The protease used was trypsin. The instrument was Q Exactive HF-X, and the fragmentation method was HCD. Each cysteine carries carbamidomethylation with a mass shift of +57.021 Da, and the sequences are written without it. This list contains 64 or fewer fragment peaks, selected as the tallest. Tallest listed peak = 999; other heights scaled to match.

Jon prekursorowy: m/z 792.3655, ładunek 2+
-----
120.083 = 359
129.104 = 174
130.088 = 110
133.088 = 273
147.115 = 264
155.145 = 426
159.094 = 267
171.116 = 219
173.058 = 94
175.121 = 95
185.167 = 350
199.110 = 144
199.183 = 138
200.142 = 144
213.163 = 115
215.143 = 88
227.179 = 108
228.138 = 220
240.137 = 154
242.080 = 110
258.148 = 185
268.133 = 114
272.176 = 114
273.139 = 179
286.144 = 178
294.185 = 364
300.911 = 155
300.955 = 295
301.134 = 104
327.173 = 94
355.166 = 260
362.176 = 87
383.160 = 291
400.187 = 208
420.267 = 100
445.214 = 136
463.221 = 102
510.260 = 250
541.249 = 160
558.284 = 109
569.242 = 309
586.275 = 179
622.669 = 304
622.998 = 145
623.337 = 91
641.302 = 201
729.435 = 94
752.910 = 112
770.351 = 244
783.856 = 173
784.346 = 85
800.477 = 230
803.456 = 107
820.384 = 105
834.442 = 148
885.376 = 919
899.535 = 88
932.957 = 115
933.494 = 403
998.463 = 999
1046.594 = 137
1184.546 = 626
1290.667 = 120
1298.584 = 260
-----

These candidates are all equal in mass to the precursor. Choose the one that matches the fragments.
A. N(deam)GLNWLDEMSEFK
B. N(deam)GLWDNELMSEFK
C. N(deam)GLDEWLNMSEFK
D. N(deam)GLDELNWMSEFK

Select A (N(deam)GLNWLDEMSEFK).

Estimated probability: 0.95
Fragment ions: 147.115: y1, 294.185: y2, 510.260: y4, 641.302: y5, 770.351: y6, 885.376: y7, 998.463: y8, 1184.546: y9, 1298.584: y10, 173.058: b2, 286.144: b3, 400.187: b4, 586.275: b5, 129.104: y1-H2O, 130.088: y1-NH3, 268.133: b3-H2O, 383.160: b4-NH3, 569.242: b5-NH3, 258.148: a3, 783.856: p-NH3^2, 171.116: int(GL), 200.142: int(LN-CO), 228.138: int(LN), 273.139: int(NW-CO), 301.134: int(NW), 120.083: imm. F, 159.094: imm. W